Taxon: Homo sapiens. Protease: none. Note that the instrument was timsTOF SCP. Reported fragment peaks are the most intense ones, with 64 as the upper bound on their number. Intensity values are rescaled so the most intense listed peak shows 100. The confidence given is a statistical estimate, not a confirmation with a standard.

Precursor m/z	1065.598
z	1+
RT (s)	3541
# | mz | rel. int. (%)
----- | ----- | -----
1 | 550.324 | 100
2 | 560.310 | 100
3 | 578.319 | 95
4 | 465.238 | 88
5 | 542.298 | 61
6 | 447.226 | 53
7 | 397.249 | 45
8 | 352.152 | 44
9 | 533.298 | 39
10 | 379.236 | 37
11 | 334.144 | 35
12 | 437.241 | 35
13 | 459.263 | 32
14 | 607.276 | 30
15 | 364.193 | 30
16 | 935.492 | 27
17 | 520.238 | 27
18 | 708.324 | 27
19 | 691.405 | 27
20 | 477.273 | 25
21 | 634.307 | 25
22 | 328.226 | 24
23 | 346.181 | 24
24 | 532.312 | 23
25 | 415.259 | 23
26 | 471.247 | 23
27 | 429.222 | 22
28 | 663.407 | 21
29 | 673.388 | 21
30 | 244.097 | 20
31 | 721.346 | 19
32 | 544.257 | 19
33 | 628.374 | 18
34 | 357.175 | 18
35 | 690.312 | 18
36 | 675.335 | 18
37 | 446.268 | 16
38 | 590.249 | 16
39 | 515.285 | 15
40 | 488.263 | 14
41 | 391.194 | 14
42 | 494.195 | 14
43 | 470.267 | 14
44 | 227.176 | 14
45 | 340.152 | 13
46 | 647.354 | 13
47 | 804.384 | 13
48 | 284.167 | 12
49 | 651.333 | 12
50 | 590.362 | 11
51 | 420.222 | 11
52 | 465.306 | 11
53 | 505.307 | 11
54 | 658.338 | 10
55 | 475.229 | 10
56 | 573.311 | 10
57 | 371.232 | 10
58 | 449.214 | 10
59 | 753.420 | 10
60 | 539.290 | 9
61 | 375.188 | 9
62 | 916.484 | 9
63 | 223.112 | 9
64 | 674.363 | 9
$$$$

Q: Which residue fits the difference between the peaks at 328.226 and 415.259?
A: The gap comes to 87.033. The residue that fits is serine (S), residue mass 87.032.

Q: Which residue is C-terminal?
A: The residue is leucine or isoleucine (L/I).

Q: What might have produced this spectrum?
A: ILTSYINEL - secure

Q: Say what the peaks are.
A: 227.176 is b2 | 328.226 is b3 | 334.144 is int. TSY-H2O | 346.181 is int. SYI-H2O | 352.152 is int. TSY | 357.175 is y3-H2O | 364.193 is int. SYI | 375.188 is y3 | 391.194 is int. YIN | 397.249 is b4-H2O | 415.259 is b4 | 465.238 is int. LTSY | 470.267 is y4-H2O | 471.247 is y4-NH3 | 488.263 is y4 | 520.238 is int. YINE | 550.324 is a5 | 560.310 is b5-H2O | 578.319 is b5 | 634.307 is y5-NH3 | 651.333 is y5 | 663.407 is a6 | 673.388 is b6-H2O | 691.405 is b6 | 721.346 is y6-NH3 | 916.484 is b8-H2O | 935.492 is y8-NH3

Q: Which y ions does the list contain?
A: y3, y4 and y5.

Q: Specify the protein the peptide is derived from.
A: Spatacsin (SPG11, Q96JI7), residues 642 to 650.

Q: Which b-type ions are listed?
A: b2, b3, b4, b5 and b6.

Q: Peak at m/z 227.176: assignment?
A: The peak at m/z 227.176 is b2: the first 2 residues (IL), charge 1+.